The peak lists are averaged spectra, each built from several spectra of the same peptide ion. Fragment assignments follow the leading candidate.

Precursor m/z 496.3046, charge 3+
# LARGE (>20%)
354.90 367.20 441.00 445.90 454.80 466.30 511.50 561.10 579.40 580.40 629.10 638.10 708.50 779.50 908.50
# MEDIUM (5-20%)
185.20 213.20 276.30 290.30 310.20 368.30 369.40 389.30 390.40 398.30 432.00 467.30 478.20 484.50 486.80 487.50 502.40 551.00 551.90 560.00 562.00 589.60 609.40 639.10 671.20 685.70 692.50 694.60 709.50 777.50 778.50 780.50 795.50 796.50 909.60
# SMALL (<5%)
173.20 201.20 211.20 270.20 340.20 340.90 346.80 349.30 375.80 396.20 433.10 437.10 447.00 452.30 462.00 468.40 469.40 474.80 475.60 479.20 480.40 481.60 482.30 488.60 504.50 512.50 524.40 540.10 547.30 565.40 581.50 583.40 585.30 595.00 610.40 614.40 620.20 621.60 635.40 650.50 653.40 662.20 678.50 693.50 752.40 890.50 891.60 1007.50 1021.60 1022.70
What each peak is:
y2: 310.20
y3: 367.20
y6: 692.50
y7: 779.50
y7²⁺: 390.40
y10²⁺: 560.00
y11²⁺: 638.10
y12²⁺: 694.60
b2: 213.20
b3: 369.40
b6: 708.50
b6²⁺: 354.90
b7: 795.50
b7²⁺: 398.30
b10²⁺: 561.10
b11²⁺: 589.60
b12²⁺: 671.20
y11-H2O²⁺: 629.10
b7-H2O: 777.50
a2 or b3²⁺: 185.20
b5²⁺ or y5²⁺: 290.30
b8-H2O²⁺ or y8-H2O²⁺: 445.90
y8²⁺ or b8²⁺: 454.80
y4 or b4: 466.30
b9-H2O²⁺ or y9-H2O²⁺: 502.40
y9²⁺ or b9²⁺: 511.50
y5 or b5: 579.40
y8 or b8: 908.50
y3 isotope: 368.30
y6 isotope: 693.50
b6 isotope: 709.50
y7 isotope: 780.50
b7 isotope: 796.50
Candidates, best first:
* VIRPLESLLVGYK 99%
Modifications: none | Elemental formula: C70H119N17O18 | Backbone bonds with an ion: 8 of 12 | Stretches of unproven order: P4-E6, L8-V10

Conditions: Sample species: Schizosaccharomyces pombe. Fragmentation used: CID. MS2 resolution: low (0.5 m/z tolerance).